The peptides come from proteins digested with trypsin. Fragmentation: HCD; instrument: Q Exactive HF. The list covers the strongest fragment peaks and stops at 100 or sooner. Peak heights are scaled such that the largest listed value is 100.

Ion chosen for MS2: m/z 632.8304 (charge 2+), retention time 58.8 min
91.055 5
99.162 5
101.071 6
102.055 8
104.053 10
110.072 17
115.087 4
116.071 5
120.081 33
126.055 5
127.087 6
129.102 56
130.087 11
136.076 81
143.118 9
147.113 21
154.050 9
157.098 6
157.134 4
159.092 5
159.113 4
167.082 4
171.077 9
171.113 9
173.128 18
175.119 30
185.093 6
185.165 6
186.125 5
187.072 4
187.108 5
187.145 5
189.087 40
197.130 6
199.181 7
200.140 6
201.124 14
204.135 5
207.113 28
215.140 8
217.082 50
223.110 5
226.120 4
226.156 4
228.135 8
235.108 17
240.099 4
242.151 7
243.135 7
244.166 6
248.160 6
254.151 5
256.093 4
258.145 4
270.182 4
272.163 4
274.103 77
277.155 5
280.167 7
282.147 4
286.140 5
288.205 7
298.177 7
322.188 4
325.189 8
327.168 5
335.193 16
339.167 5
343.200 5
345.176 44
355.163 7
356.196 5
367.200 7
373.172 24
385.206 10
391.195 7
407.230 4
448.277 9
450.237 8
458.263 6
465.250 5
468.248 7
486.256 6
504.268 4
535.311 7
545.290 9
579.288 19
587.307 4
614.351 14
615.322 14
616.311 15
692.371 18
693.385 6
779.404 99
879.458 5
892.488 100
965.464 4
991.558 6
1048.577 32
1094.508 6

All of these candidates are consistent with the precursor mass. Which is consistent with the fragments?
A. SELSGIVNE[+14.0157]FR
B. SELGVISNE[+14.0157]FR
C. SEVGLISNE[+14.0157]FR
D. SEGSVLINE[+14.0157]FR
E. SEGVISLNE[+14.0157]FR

Select E (SEGVISLNE[+14.0157]FR). Matches (b and y ions) = 8 for A, 9 for B, 10 for C, 9 for D and 13 for E.

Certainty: 0.90
Fragment ions: 102.06 [imm E], 120.08 [imm F], 129.10 [int(GV-CO)], 157.10 [int(GV)], 173.13 [int(IS-CO)], 175.12 [y1], 187.07 [int(EG)], 189.09 [a2], 200.14 [int(LN-CO)], 201.12 [int(IS)], 217.08 [b2], 228.14 [int(LN)], 256.09 [b3-H2O], 270.18 [int(GVI)], 274.10 [b3], 286.14 [int(EGV)], 322.19 [y2], 345.18 [a4], 355.16 [b4-H2O], 373.17 [b4], 458.26 [a5], 465.25 [y3], 468.25 [b5-H2O], 486.26 [b5], 579.29 [y4], 692.37 [y5], 779.40 [y6], 892.49 [y7], 991.56 [y8], 1048.58 [y9]